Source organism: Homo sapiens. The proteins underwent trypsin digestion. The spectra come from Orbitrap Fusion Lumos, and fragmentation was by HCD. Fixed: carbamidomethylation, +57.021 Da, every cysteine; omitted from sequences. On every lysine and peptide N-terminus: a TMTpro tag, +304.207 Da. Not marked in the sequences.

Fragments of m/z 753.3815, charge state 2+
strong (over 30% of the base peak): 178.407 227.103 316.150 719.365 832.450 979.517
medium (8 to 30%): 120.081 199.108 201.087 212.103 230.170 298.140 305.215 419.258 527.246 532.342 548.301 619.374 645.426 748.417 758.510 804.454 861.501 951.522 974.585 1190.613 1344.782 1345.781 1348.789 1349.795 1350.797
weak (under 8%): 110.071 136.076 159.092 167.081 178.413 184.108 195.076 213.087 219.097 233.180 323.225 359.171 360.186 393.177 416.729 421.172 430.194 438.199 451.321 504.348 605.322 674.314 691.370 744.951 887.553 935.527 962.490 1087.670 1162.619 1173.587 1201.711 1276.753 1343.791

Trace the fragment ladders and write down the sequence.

From precursor m/z 753.3815 and charge 2+, the neutral mass comes to 1504.748 Da.

From the C-terminus, the y series, with water plus one proton (19.018) as its origin:
y2 219.097: +200.079 = maybe A + E; order not shown
y3 316.150: +97.053 = P
y4 430.194: +114.044 = N
y5 527.246: +97.052 = P
y6 674.314: +147.068 = F
Going from the last y ion to the whole peptide (MH+): 831.44 = an open gap

In the b series, reading runs from the N-terminus and begins at a proton (1.007):
b1 419.258: +418.251 = N with the terminal +304.21
b2 548.301: +129.043 = E
b3 605.322: +57.021 = G
b4 719.365: +114.043 = N
b5 832.450: +113.085 = L/I
b6 979.517: +147.067 = F
b8 1190.613: +211.096 = maybe N + P; order not shown
End of the b ladder to MH+ - H2O: 297.13 = an open gap

These steps get as far as NEGNLFPNP{200.079}, leaving the gaps open. Read L as L or I.

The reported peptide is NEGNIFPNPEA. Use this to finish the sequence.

200.079 = EA (calculated 200.080)
The whole peptide comes to 1504.748 Da, against 1504.748 measured.

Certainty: 99%
Labelled peaks: [(120.081, "imm(F)"), (184.108, "internal PN-CO"), (199.108, "internal PE-CO"), (201.087, "y2-H2O"), (212.103, "internal PN"), (219.097, "y2"), (227.103, "internal PE"), (298.140, "y3-H2O"), (305.215, "whole tag"), (316.150, "y3"), (359.171, "internal FPN"), (419.258, "b1"), (430.194, "y4"), (438.199, "internal PNPE"), (527.246, "y5"), (548.301, "b2"), (605.322, "b3"), (674.314, "y6"), (691.370, "a4"), (719.365, "b4"), (804.454, "a5"), (832.450, "b5"), (951.522, "a6"), (962.490, "b6-NH3"), (979.517, "b6"), (1162.619, "a8"), (1173.587, "b8-NH3"), (1190.613, "b8")]